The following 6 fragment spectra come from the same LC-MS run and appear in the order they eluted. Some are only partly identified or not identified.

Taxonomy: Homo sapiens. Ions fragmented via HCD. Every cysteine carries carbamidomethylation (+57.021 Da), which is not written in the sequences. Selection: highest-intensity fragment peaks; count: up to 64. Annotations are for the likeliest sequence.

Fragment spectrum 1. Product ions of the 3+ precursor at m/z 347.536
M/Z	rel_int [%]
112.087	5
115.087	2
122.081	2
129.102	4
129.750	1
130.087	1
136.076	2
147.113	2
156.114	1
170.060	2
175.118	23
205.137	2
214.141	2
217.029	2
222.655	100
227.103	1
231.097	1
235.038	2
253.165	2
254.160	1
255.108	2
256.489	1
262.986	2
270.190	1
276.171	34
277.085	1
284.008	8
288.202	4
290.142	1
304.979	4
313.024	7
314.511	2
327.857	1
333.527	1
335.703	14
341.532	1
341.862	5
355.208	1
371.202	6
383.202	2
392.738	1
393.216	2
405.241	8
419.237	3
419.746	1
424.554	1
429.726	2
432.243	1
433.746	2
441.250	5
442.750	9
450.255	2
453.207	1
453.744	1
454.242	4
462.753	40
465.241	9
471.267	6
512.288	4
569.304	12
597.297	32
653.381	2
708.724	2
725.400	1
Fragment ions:
112.087 imm(R-NH3)
129.102 a1
175.118 y1
276.171 y2
341.532 prec-H2O+++
341.862 prec-NH3+++
433.746 b7++
442.750 y7++
Ranking:
* [Carbamyl]-ITLTHRTR	35%
Precursor neutral mass: 1039.586 Da

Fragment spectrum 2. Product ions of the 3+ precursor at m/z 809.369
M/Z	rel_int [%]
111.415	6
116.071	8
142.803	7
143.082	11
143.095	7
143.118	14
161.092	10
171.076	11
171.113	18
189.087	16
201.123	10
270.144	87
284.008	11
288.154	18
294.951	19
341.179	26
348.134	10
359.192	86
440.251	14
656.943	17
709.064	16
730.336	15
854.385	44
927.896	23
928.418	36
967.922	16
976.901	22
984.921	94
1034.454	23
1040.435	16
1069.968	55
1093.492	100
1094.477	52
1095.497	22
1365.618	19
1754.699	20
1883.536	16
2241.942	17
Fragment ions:
143.118 int. VA-CO
161.092 a2
171.076 b2-H2O
171.113 int. VA
189.087 b2
201.123 int. TV
270.144 b3-H2O
288.154 b3
341.179 b4-H2O
359.192 b4
440.251 b5-H2O
730.336 y6
854.385 y15++
927.896 y16++
984.921 y17++
1034.454 y18++
1069.968 y19++
1093.492 y9
Ranking:
* STVAVNM[Oxidation]NDLGSQPHEDREPVD	90%
Chemical formula: C98H156N30O40S
Calculated monoisotopic mass: 2425.0816 Da
Precursor neutral mass: 2425.085 Da
Stretches of unproven order: S1-T2, N8-Q13, P14-E16, D17-D22

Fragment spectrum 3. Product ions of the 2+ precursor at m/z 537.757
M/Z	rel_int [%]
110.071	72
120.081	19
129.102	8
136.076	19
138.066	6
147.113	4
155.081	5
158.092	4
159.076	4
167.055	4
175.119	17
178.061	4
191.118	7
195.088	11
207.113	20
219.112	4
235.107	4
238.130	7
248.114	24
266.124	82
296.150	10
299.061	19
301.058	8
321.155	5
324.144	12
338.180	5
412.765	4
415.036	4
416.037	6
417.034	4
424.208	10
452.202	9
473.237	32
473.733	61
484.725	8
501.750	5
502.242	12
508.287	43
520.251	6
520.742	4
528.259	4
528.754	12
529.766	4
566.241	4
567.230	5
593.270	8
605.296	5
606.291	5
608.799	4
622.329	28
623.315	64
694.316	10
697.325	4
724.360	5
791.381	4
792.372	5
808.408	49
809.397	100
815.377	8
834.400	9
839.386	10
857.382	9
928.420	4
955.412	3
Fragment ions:
110.071 imm(H)
136.076 imm(Y)
158.092 y1-NH3
175.119 y1
195.088 int. GH
238.130 a3
248.114 b3-H2O
266.124 b3
296.150 int. HW-CO
321.155 y2-NH3
324.144 int. HW
338.180 y2
424.208 a4
452.202 b4
473.733 y7++
502.242 y8++
508.287 y4
528.754 prec-H2O++
567.230 b5
606.291 y5-NH3
623.315 y5
792.372 y6-NH3
809.397 y6
Ranking:
* AGHWN[Deamidated]GLYR	99%
Chemical formula: C49H67N15O13
Calculated monoisotopic mass: 1073.5043 Da
Precursor neutral mass: 1073.499 Da
Stretches of unproven order: G6-L7

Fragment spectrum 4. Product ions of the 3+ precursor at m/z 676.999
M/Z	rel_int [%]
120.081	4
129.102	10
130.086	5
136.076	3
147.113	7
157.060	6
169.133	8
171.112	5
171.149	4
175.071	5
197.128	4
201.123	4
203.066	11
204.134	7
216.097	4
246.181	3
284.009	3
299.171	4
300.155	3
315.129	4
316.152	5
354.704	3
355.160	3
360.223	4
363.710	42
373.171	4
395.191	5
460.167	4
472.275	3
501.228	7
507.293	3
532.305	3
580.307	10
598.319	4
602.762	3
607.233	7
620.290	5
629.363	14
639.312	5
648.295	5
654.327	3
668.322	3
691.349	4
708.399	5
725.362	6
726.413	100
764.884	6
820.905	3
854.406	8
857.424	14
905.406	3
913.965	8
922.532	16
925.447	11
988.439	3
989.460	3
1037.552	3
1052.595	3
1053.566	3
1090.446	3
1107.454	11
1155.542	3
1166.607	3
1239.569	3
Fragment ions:
120.081 imm(F)
129.102 y1-H2O
130.086 y1-NH3
147.113 y1
169.133 int. PV-CO
171.112 int. LG
175.071 a2
197.128 int. PV
203.066 b2
216.097 int. SQ
299.171 int. LGQ
316.152 b3
354.704 y7-H2O++
355.160 b4-H2O
363.710 y7++
373.171 b4
395.191 int. PPAE
460.167 int. SQED
501.228 b5
532.305 y5
580.307 int. PPAEGK
629.363 y6
648.295 b6
691.349 y13++
708.399 y7-H2O
726.413 y7
764.884 y14++
857.424 y16++
913.965 y17++
922.532 y9
1037.552 y10
1107.454 b10
1166.607 y11
Ranking:
* SDLGQFSQEDPVPPAEGKK	99%
Chemical formula: C88H137N23O32
Calculated monoisotopic mass: 2027.9800 Da
Precursor neutral mass: 2027.975 Da
Stretches of unproven order: S1-D2, S7-Q8, P11-V12, A15-K18

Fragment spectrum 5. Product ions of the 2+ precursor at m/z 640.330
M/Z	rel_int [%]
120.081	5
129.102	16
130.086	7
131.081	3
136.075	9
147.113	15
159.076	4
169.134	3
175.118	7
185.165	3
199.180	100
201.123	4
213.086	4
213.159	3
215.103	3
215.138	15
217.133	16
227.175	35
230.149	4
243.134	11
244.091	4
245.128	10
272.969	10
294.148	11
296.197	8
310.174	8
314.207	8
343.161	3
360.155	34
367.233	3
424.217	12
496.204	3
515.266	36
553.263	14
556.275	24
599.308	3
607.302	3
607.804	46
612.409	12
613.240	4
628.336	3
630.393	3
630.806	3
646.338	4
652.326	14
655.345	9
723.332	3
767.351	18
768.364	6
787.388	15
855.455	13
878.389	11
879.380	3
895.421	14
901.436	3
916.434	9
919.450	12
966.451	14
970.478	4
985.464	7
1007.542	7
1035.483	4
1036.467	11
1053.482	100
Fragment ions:
129.102 y1-H2O
130.086 y1-NH3
131.081 int. SA-CO
136.075 imm(Y)
147.113 y1
159.076 int. SA
199.180 a2
201.123 int. IS
215.103 int. DV
227.175 b2
244.091 int. QD
296.197 b3-H2O
310.174 y2
314.207 b3
343.161 int. QDV
367.233 b4-H2O
424.217 y3
553.263 y4
628.336 b6
652.326 y5
767.351 y6
878.389 y7-NH3
895.421 y7
966.451 y8
970.478 b9
1035.483 y9-H2O
1036.467 y9-NH3
1053.482 y9
Ranking:
* LISAQDVENYK	99%
Chemical formula: C56H90N14O20
Calculated monoisotopic mass: 1278.6456 Da
Precursor neutral mass: 1278.645 Da
Stretches of unproven order: none

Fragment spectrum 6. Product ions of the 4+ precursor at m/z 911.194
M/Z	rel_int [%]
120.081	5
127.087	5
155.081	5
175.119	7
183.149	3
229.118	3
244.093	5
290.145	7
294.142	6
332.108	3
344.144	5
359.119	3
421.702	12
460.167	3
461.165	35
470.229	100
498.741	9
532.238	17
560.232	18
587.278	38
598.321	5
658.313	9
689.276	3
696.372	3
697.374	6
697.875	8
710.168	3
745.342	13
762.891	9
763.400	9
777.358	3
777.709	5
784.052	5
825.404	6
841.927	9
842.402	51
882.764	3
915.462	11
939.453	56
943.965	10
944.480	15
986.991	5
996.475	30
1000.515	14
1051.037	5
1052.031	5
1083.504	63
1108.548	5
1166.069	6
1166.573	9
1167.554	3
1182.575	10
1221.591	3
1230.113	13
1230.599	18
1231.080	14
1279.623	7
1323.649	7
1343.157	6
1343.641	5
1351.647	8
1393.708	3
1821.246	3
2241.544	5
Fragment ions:
120.081 imm(F)
127.087 int. GP-CO
155.081 int. GP
175.119 y1
183.149 a2
244.093 int. QD
290.145 y2
294.142 y5++
332.108 int. TDD
359.119 int. DDQ
421.702 y8++
460.167 int. TDDQ
470.229 y9++
498.741 y10++
587.278 y5
658.313 y6
696.372 b6
697.374 b12++
697.875 b12++ isotope
745.342 y7
762.891 b13++
763.400 b13++ isotope
777.709 b21+++
825.404 b7
841.927 b15++
842.402 y8
915.462 b16++
939.453 y9
943.965 b17++
996.475 y10
1000.515 b18++
1051.037 b19++
1083.504 y11
1108.548 b20++
1166.069 b21++
1166.573 b21++ isotope
1182.575 y12
1221.591 b22-NH3++
1230.113 b22++
1231.080 y24++
1279.623 b23++
1343.157 b25-NH3++
1343.641 y26-NH3++
1351.647 b25++
Ranking:
* PLKNQDEINKNVMSAFGLTDDQVSGPPSAPAEDR picked at isotope +1	90%
Chemical formula: C154H246N44O56S
Calculated monoisotopic mass: 3639.7475 Da
Precursor neutral mass: 3640.747 Da (M+1 peak)
Stretches of unproven order: P1-D6, I8-K10, N11-V12, S14-A15, P30-E32